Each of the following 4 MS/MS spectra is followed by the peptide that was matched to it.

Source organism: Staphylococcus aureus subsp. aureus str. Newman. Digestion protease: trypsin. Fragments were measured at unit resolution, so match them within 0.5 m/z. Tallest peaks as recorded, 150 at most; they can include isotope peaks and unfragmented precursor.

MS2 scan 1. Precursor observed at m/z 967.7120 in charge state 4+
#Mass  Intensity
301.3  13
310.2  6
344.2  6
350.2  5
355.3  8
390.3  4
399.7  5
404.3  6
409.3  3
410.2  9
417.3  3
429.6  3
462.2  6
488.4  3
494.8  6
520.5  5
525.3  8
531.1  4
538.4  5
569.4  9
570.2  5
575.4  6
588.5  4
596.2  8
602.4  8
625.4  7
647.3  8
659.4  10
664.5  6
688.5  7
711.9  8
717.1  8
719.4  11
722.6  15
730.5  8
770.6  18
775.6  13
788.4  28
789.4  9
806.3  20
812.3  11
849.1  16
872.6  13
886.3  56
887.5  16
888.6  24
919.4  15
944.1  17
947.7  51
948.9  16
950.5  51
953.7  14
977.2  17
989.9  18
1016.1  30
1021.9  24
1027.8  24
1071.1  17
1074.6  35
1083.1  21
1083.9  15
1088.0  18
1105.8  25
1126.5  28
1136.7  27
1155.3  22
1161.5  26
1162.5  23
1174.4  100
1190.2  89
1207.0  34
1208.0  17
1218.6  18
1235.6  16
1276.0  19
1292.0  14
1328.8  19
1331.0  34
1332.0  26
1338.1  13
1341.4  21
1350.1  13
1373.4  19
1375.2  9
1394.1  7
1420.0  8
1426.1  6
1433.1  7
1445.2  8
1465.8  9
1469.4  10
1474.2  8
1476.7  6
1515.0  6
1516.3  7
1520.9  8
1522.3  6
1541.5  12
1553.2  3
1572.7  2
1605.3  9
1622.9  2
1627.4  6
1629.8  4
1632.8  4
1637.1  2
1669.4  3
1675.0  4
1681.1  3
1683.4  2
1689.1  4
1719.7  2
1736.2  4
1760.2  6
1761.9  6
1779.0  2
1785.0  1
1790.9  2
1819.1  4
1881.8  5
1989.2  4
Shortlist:
  QNHMFFDVEKEDPNYTDVIELDLSTVEASLSGPK (90%)
PTMs: none | Elemental formula: C170H259N41O60S | Theoretical neutral mass: 3866.8197 Da | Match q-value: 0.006 | Stretches of unproven order: Q1-F5, F6-V8, E9-D12, N14-Y15, T16-V18, I19-L23, T25-V26, S29-S31, G32-K34
Ions assigned: 301.3 y3+, 588.5 y6+, 659.4 y7+, 788.4 y8+, 494.8 y10++, 538.4 y11++, 1126.5 y21++, 1174.4 y22++, 950.5 y26+++, 1071.1 y29+++, 947.7 b15++, 1105.8 b18++, 1027.8 b26+++, 1605.3 b27++, 1190.2 b31+++, 1465.8 y27-H2O++, 789.4 y8+ isotope

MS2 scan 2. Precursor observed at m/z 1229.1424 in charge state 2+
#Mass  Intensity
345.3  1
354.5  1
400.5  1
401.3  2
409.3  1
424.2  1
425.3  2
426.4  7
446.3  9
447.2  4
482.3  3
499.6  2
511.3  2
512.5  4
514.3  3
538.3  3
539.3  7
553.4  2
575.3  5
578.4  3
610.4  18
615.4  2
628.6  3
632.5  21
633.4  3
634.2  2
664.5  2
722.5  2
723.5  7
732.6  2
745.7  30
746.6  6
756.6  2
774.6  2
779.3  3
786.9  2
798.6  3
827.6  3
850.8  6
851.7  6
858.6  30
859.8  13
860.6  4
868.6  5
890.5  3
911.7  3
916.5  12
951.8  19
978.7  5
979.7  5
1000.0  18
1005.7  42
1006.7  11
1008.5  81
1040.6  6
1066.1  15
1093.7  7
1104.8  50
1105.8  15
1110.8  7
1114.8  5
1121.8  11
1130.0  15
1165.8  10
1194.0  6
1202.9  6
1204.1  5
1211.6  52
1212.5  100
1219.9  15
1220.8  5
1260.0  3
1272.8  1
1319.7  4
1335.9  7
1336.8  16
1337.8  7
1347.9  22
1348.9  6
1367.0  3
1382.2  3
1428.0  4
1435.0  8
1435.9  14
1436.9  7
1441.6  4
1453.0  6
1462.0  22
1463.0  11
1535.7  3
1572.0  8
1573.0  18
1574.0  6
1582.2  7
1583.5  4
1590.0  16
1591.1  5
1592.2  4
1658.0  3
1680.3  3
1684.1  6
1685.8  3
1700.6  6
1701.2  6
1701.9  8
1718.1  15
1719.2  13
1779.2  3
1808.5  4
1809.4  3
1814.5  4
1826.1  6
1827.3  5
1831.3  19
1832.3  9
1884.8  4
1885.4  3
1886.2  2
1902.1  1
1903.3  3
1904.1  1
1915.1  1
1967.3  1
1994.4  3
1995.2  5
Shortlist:
  QAQDLALQQNKDVFILGEDVGR (99%)
PTMs: none | Elemental formula: C106H173N31O36 | Theoretical neutral mass: 2456.2660 Da | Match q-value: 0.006 | Stretches of unproven order: Q1-A2, Q3-D4, D19-R22
Ions assigned: 446.3 y4+, 575.3 y5+, 632.5 y6+, 745.7 y7+, 858.6 y8+, 1005.7 y9+, 1104.8 y10+, 1219.9 y11+, 1347.9 y12+, 1462.0 y13+, 1590.0 y14+, 1718.1 y15+, 1831.3 y16+, 951.8 y17++, 1008.5 y18++, 1130.0 y20++, 868.6 b8+, 1110.8 b10+, 1453.0 b13+, 1826.1 b16+, 615.4 y6-NH3+, 1573.0 y14-NH3+, 426.4 b4-NH3+, 723.5 b7-NH3+, 978.7 b9-H2O+, 979.7 b9-NH3+, 1093.7 b10-NH3+, 1335.9 b12-H2O+, 1336.8 b12-NH3+, 1435.9 b13-NH3+, 1995.2 b18-NH3+, 610.4 b6-NH3+ or y11++, 633.4 y6+ isotope, 746.6 y7+ isotope, 1006.7 y9+ isotope, 1105.8 y10+ isotope, 1337.8 b12-NH3+ isotope, 1348.9 y12+ isotope, 1436.9 b13-NH3+ isotope, 1463.0 y13+ isotope, 1574.0 y14-NH3+ isotope, 1591.1 y14+ isotope, 1719.2 y15+ isotope, 1827.3 b16+ isotope, 1832.3 y16+ isotope

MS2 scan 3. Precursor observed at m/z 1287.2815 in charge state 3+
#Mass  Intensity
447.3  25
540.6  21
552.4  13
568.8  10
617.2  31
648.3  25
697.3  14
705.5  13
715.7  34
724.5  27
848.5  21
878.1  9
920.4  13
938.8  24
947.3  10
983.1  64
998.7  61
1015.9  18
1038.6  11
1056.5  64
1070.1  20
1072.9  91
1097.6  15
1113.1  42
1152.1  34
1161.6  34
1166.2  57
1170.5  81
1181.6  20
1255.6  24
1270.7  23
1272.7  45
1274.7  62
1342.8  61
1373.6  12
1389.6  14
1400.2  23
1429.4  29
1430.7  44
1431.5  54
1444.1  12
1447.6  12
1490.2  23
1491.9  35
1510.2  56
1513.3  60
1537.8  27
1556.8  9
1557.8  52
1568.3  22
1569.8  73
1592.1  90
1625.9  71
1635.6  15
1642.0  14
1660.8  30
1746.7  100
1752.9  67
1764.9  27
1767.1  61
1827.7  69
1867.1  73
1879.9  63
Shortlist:
  EVFESLIDAGAEYIQVDEPILVTDDSESYENITR (90%)
PTMs: none | Elemental formula: C169H259N39O64 | Theoretical neutral mass: 3858.8211 Da | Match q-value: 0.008 | Stretches of unproven order: E1-L6, I7-G10, A11-I14, Q15-V16, E18-P19, L21-E27, S28-R34
Ions assigned: 1642.0 y14+, 878.1 y15++, 1400.2 y24++, 705.5 b6+, 1537.8 b14+, 1764.9 b16+, 1879.9 b17+, 1490.2 b27++

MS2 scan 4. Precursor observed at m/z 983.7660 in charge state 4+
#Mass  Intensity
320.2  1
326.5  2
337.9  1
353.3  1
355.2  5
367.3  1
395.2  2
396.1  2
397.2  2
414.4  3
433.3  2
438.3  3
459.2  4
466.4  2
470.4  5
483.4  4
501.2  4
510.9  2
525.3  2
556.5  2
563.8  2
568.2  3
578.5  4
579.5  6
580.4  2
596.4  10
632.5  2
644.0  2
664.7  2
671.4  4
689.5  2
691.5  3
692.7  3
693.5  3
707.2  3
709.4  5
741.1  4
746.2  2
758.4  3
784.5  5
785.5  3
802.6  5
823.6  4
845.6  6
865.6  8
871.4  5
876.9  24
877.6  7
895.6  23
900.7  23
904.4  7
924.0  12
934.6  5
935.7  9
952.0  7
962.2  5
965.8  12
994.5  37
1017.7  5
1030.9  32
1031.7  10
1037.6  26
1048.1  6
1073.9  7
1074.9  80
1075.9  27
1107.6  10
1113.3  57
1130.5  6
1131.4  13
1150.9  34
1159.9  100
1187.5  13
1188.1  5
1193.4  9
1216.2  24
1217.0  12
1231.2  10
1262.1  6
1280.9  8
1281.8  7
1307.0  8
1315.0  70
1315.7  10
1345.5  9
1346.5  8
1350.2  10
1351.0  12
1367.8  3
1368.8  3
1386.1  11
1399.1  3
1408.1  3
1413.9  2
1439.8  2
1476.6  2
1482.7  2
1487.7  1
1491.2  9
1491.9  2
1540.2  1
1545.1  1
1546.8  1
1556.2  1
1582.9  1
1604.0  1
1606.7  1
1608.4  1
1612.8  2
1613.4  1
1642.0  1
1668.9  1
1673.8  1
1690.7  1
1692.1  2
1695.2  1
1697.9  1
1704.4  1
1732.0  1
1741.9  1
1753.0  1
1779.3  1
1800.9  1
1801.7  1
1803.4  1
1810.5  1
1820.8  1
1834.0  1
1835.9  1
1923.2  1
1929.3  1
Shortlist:
  QLLQIINEPLAAPSANLSGRPSPTTFNHVYQDLNGR (90%)
PTMs: none | Elemental formula: C173H275N51O54 | Theoretical neutral mass: 3931.0340 Da | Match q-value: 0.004 | Stretches of unproven order: Q1-L2, P9-L10, P13-V29, Y30-D32, L33-R36
Ions assigned: 459.2 y4+, 865.6 y7+, 433.3 y7++, 1315.0 y24++, 876.9 y24+++, 900.7 y25+++, 1386.1 y26++, 1491.2 y28++, 994.5 y28+++, 1037.6 y29+++, 1113.3 y31+++, 1150.9 y32+++, 1193.4 y33+++, 1231.2 y34+++, 355.2 b3+, 483.4 b4+, 596.4 b5+, 709.4 b6+, 823.6 b7+, 1345.5 y11-NH3+, 691.5 b6-H2O+, 934.6 b8-H2O+, 935.7 b8-NH3+, 1187.5 y21++ or y33-H2O+++, 1350.2 y25++ or b26-H2O++, 1346.5 y11-NH3+ isotope